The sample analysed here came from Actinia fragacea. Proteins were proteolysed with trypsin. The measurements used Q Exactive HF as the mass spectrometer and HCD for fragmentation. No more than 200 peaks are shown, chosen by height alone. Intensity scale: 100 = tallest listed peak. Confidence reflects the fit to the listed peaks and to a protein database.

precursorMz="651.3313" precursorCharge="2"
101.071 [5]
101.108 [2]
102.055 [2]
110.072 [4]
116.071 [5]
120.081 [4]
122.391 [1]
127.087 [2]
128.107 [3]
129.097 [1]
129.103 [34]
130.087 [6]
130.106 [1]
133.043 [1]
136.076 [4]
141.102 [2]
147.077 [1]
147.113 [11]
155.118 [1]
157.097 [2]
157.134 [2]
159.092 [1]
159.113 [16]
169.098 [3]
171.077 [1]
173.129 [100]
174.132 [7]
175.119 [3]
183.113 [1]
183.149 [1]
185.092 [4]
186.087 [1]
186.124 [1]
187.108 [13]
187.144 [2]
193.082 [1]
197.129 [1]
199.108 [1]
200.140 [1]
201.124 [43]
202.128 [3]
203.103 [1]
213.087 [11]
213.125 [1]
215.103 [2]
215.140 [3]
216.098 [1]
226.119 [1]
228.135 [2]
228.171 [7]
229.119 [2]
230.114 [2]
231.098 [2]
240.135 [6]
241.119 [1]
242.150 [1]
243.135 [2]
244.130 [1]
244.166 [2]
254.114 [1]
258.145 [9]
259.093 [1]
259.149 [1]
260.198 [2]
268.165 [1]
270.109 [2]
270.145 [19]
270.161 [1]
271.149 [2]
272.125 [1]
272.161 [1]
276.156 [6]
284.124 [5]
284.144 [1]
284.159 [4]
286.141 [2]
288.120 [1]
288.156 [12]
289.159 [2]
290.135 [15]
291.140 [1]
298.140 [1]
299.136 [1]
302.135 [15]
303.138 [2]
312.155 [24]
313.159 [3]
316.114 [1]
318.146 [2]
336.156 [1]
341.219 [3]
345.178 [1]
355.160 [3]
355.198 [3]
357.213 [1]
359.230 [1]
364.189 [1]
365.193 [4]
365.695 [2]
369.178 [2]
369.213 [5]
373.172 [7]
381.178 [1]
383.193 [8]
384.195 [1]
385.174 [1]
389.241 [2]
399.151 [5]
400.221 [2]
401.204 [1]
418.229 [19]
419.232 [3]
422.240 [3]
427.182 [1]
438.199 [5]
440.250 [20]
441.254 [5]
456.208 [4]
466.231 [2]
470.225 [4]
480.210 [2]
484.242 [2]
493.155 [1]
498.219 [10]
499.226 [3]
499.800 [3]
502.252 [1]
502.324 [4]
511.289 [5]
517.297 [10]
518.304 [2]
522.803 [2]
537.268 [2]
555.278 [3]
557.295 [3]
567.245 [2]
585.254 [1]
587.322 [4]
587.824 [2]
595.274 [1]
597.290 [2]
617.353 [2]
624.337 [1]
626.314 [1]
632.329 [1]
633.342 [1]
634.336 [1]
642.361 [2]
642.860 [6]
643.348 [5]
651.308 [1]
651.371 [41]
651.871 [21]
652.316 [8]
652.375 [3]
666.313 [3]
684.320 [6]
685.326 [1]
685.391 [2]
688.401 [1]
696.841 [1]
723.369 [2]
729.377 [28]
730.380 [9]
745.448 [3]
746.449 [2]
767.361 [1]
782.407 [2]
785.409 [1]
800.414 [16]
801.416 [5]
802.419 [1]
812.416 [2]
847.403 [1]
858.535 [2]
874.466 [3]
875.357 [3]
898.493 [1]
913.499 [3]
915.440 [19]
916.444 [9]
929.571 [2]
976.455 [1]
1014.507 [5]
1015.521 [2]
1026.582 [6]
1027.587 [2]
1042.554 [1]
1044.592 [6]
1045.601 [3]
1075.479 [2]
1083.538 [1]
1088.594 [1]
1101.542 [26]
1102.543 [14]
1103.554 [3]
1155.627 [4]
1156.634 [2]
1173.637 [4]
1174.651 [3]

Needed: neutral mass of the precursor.
M = (m/z − 1.00728) × 2 = 1300.648 Da.

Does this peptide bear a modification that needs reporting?
No modification to report.

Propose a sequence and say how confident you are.
TVSVDAPDVKPSS
Estimated confidence: 99%
Alternatives: none found

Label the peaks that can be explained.
101.11 is K immonium | 141.10 is AP-CO internal | 157.10 is PS-CO internal | 159.11 is VS-CO internal | 169.10 is AP internal | 173.13 is a2 | 174.13 is a2 isotope | 183.11 is b2-H2O | 185.09 is PS internal | 187.11 is VS internal | 193.08 is y2 | 201.12 is b2 | 202.13 is b2 isotope | 213.09 is PD internal | 215.10 is VD internal | 228.17 is VK internal | 270.15 is b3-H2O | 271.15 is b3-H2O isotope | 272.13 is y3-H2O | 284.12 is DAP internal | 286.14 is VDA internal | 288.16 is b3 | 289.16 is b3 isotope | 290.14 is y3 | 291.14 is y3 isotope | 302.14 is SVD internal | 303.14 is SVD internal isotope | 312.16 is PDV internal | 313.16 is PDV internal isotope | 365.19 is y7++ | 365.70 is y7++ isotope | 369.21 is b4-H2O | 373.17 is SVDA internal | 383.19 is VDAP internal | 384.20 is VDAP internal isotope | 399.15 is DAPD internal | 400.22 is y4-H2O | 401.20 is y4-NH3 | 418.23 is y4 | 419.23 is y4 isotope | 440.25 is PDVK internal | 441.25 is PDVK internal isotope | 484.24 is b5-H2O | 502.25 is b5 | 517.30 is y5 | 518.30 is y5 isotope | 555.28 is b6-H2O | 624.34 is PDVKPS internal | 632.33 is y6 | 729.38 is y7 | 730.38 is y7 isotope | 767.36 is b8-H2O | 782.41 is y8-H2O | 800.41 is y8 | 801.42 is y8 isotope | 802.42 is y8 2nd isotope | 915.44 is y9 | 916.44 is y9 isotope | 1014.51 is y10 | 1083.54 is y11-H2O | 1101.54 is y11 | 1102.54 is y11 isotope | 1103.55 is y11 2nd isotope